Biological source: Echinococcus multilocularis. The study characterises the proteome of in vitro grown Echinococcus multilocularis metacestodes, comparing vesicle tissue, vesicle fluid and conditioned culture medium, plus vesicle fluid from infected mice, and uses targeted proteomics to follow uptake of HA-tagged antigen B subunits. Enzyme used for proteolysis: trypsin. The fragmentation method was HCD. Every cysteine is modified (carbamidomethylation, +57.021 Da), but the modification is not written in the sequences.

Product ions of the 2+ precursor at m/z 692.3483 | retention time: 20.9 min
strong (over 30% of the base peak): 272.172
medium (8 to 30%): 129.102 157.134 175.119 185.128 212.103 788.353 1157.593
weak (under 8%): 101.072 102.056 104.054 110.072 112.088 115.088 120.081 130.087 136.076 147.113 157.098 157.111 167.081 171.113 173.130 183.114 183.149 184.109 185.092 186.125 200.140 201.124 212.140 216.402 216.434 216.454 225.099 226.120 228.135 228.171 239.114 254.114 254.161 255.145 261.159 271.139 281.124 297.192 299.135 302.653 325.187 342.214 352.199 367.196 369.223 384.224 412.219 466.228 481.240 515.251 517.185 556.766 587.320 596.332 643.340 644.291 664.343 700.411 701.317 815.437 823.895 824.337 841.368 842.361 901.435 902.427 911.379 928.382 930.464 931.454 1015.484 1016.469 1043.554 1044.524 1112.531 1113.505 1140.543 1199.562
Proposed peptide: AISPNISGEQDPR
Assignment confidence: 0.99
Mods: none; Calculated monoisotopic mass: 1382.6790 Da; Bond coverage: 10 of 12; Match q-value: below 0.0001; Organism: Echinococcus multilocularis; Observed mass: 1382.682 Da; Residues the ladder does not order: A1-I2, Q10-D11
Fragment annotation:
ion	m/z
y1	175.119
y2	272.172
y4	515.251
y5	644.291
y6	701.317
y7	788.353
y8	901.435
y9	1015.484
y10++	556.766
y11	1199.562
b2	185.128
b6	596.332
b11	1112.531
y2-H2O	254.161
y2-NH3	255.145
b5-NH3	466.228
a2	157.134
internal SP-CO	157.098
internal SP-H2O	167.081
internal IS-CO	173.130
internal IS-H2O	183.114
internal PN-CO	184.109
internal SP	185.092
internal NI-CO	200.140
internal IS	201.124
internal PN	212.103
internal NI	228.135
internal SPN-H2O	281.124
internal SPN	299.135
internal PNI	325.187
internal ISPN	412.219
imm. Q	101.072
imm. E	102.056
imm. R-NH3	112.088
Probably co-isolated: VKNLDDINAVQR (2+), giving b2 228.171, b3 342.214, y5 587.320, y6 700.411, y7 815.437, y8 930.464, y10 1157.593